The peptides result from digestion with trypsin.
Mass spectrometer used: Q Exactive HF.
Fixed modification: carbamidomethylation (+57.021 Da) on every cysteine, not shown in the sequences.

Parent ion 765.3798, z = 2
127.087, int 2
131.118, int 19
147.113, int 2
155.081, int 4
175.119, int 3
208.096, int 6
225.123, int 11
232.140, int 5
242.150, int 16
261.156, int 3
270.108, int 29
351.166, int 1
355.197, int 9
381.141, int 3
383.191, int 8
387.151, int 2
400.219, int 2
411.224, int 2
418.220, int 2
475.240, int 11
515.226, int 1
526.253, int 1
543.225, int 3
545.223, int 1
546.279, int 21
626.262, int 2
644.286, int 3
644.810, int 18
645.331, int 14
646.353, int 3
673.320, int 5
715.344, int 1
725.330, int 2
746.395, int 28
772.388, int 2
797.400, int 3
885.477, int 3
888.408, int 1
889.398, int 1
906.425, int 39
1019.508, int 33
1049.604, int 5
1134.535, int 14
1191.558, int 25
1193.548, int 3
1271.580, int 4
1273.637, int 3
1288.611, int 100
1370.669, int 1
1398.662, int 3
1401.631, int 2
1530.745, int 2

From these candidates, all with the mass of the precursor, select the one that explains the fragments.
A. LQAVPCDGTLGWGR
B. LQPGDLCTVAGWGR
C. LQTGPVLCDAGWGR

LQPGDLCTVAGWGR, labeled B. Match counts for b and y ions: 8 for A, 13 for B and 9 for C.

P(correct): 99%
Assignments:
y12	1288.611
y8	906.425
y9	1019.508
internal PGD	270.108
y7	746.395
y11	1191.558
y5	546.279
y12^2	644.810
b2	242.150
y10	1134.535
b2-NH3	225.123
y4	475.240
internal PGDL	383.191
y2	232.140
y12-NH3	1271.580
internal PG	155.081
y13-H2O	1398.662
internal PGDLC	543.225
y1	175.119
y3	418.220
internal PG-CO	127.087
y8-H2O	888.408
y8-NH3	889.398